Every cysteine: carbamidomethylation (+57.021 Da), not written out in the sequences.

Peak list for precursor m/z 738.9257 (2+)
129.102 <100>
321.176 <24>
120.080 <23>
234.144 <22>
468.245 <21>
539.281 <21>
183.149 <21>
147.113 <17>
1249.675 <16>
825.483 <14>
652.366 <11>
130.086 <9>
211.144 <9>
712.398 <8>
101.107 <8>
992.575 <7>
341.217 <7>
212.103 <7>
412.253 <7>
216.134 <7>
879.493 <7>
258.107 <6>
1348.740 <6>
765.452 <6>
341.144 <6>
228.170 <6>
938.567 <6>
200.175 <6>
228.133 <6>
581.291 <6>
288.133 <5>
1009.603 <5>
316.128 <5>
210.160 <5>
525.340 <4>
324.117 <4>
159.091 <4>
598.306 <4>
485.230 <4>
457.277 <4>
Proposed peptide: KVGEALNLLAFSSK
Confidence: secure, 99%
PTMs: none; Elemental formula: C67H113N17O20; Error: +1.4 ppm; Matched intensity: 84%; Backbone bonds with an ion: 11 of 13; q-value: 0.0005; Precursor neutral mass: 1475.837 Da; Residues whose order the peaks leave open: G3-A5
Fragment annotation: y(1) = 147.113, y(2) = 234.144, y(3) = 321.176, y(4) = 468.245, y(5) = 539.281, y(6) = 652.366, y(7) = 765.452, y(8) = 879.493, y(9) = 992.575, y(12) = 1249.675, y(13) = 1348.740, b(2) = 228.170, b(7) = 712.398, b(8) = 825.483, b(9) = 938.567, b(10) = 1009.603, y(1)-H2O = 129.102, y(1)-NH3 = 130.086, y(2)-H2O = 216.134, b(2)-H2O = 210.160, b(2)-NH3 = 211.144, a(1) = 101.107, a(2) = 200.175, int. LN = 228.133, int. GEA = 258.107, int. LNL = 341.217, int. ALNL = 412.253, immonium F = 120.080

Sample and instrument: Digestion protease: trypsin. Instrument: LTQ Orbitrap Velos (fragmentation by HCD).